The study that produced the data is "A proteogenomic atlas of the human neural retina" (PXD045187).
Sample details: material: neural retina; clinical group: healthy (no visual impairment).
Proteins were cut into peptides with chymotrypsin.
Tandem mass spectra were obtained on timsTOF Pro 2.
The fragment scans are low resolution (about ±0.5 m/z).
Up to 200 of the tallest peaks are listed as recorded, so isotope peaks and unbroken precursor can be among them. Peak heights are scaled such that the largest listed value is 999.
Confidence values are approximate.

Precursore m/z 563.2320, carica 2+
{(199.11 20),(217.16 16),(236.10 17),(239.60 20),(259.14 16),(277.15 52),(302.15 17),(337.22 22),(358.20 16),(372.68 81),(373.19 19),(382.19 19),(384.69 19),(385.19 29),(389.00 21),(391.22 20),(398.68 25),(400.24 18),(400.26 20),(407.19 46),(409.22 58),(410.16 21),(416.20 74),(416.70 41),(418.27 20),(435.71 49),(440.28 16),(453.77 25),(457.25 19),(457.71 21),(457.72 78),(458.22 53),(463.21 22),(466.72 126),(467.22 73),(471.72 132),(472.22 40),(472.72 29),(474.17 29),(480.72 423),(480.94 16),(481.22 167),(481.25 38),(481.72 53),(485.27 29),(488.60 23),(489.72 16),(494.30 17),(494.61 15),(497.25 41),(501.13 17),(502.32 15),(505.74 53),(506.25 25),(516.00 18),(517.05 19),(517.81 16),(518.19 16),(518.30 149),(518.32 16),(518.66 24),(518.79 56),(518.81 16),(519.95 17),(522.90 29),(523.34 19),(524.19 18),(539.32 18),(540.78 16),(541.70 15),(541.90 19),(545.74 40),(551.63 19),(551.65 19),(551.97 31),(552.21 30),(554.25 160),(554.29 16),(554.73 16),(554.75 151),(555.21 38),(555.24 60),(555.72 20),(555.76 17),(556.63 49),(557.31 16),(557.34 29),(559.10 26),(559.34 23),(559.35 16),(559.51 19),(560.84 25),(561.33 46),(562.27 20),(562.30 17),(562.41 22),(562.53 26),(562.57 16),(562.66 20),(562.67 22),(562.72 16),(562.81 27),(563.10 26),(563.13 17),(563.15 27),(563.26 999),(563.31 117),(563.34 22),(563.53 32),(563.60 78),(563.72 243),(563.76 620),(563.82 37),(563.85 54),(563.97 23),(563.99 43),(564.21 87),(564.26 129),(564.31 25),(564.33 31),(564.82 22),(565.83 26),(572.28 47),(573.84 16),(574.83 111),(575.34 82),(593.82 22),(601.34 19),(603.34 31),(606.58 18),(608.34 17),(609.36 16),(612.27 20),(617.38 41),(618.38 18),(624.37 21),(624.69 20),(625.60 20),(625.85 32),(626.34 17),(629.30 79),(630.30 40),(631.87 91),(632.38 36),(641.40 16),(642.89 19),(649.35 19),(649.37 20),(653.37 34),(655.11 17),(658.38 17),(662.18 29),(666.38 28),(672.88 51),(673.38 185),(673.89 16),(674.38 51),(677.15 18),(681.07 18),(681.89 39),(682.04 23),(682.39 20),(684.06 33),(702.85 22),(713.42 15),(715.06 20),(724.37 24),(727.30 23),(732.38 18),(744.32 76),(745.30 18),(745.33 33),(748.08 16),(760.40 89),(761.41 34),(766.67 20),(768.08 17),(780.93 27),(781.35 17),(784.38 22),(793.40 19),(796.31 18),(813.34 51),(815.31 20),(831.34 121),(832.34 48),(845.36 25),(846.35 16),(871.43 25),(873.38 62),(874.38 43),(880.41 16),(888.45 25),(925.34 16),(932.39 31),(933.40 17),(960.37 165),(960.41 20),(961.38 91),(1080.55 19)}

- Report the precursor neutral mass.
  From (m/z − 1.00728) × 2 we get 1124.449 Da.

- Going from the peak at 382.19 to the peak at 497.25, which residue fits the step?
  Delta = 115.06; match: aspartate (D) (residue mass 115.03).

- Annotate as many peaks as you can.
  382.19: y3, 497.25: y4, 873.38: y7, 505.74: y8++, 409.22: b3, 572.28: b4, 629.30: b5, 744.32: b6, 831.34: b7, 960.37: b8, 480.72: b8++, 277.15: y2-H2O, 391.22: b3-H2O, 813.34: b7-H2O, 410.16: b3 isotope, 630.30: b5 isotope, 745.30: b6 isotope, 832.34: b7 isotope, 874.38: y7 isotope

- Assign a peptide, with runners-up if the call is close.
  * DHRYGDSEF (prob. 99%)

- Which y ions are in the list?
  y3, y4, y7 and y8.